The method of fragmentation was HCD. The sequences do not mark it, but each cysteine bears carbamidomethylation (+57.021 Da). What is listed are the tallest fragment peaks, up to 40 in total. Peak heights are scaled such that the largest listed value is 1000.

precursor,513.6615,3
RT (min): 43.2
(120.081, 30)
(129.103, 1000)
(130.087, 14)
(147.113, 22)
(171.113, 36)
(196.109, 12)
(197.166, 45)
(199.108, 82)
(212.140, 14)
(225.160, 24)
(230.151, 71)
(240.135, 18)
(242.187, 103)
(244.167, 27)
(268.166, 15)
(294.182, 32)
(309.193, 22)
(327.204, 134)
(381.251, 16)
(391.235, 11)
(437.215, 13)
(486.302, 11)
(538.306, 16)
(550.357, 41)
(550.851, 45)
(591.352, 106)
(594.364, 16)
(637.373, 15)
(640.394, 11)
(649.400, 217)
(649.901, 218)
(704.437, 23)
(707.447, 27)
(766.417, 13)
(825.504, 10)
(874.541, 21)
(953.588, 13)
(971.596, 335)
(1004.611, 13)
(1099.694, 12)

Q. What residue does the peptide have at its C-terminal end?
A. Residue: lysine (K).

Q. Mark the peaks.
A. 147.113 [y1+ +K]; 294.182 [y2+ +F]; 591.352 [y5+ +PSL]; 704.437 [y6+ +L]; 874.541 [y8+ +GL]; 971.596 [y9+ +P]; 486.302 [y9++]; 1099.694 [y10+ +K]; 649.400 [y12++ +PT]; 242.187 [b2+ +LK]; 129.103 [y1-H2O+]; 130.087 [y1-NH3+]; 953.588 [y9-H2O+]; 640.394 [y12-H2O++]; 225.160 [b2-NH3+]; 268.166 [internal-PGL]; 309.193 [internal-KPT-H2O]; 327.204 [internal-KPT]; 381.251 [internal-PGLL]; 594.364 [internal-PTKPGL]; 120.081 [imm(F)]; 649.901 [y12++ 13C]

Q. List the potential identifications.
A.
  LKPTKPGLLPSLFK - 0.99

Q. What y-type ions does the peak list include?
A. y1, y2, y5, y6, y8, y9, y10 and y12.

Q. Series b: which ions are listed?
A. b2.

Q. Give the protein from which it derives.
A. Protein Z-dependent protease inhibitor (SERPINA10, Q9UK55), residues 133 to 146.